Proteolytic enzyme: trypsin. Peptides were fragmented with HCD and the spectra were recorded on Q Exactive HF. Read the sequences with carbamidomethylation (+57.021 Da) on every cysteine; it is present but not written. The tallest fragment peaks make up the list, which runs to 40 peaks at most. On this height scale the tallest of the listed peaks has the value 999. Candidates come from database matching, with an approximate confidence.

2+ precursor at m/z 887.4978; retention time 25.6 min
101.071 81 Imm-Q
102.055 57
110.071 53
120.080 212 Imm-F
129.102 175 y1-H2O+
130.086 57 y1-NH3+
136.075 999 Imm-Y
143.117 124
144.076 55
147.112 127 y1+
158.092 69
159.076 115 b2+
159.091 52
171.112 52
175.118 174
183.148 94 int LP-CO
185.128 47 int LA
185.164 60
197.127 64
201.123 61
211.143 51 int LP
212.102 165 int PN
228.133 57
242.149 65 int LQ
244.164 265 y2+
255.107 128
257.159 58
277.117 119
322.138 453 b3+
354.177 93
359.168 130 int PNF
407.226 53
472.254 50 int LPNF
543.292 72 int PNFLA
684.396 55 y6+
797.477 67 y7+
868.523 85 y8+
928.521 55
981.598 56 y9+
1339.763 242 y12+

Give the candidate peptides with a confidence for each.
SAYLPNFLALQQALPK
Reliability: firm, 99%

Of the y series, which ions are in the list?
y1, y2, y6, y7, y8, y9 and y12.

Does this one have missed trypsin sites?
It has none.

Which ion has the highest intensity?
The signal at m/z 136.075 is annotated Imm-Y: the immonium ion of tyrosine.